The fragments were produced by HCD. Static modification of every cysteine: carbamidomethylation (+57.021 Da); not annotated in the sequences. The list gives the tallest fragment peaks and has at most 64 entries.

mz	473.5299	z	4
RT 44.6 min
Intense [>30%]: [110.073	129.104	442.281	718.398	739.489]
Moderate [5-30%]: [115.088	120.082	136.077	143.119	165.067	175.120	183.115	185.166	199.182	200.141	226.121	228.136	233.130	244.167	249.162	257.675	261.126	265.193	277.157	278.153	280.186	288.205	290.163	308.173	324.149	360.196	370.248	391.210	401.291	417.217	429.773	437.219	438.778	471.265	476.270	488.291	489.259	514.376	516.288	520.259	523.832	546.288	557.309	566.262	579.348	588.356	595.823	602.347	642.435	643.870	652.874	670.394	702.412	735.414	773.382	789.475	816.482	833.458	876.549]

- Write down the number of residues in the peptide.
  The peptide is 16 residues long.

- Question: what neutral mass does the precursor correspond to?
  Take the m/z, subtract 1.00728, multiply what remains by 4, and you get 1890.090 Da.

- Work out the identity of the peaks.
  110.073 (immonium H), 136.077 (immonium Y), 175.120 (y1), 226.121 (int(PQ)), 233.130 (int(PY-CO)), 261.126 (int(PY)), 288.205 (y2), 308.173 (int(GLH)), 360.196 (int(PYV)), 370.248 (y6^2+), 401.291 (y3), 437.219 (int(EGLH)), 438.778 (y7^2+), 471.265 (b4-NH3), 488.291 (b4), 514.376 (y4), 523.832 (y9^2+), 579.348 (y10-H2O^2+), 588.356 (y10^2+), 642.435 (y5), 643.870 (y11-H2O^2+), 652.874 (y11^2+), 702.412 (y12^2+), 739.489 (y6), 876.549 (y7)

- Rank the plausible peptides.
  VKPYVEEGLHPQIIIR
Chance of being right: 99%

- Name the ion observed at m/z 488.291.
  m/z: 488.291 | Ion: b4 | Description: the first 4 residues (VKPY), charge 1+

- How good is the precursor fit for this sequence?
  Calc. m/z 473.5255, error +9.4 ppm.

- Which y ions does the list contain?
  y1, y2, y3, y4, y5, y6, y7, y9, y10, y11 and y12.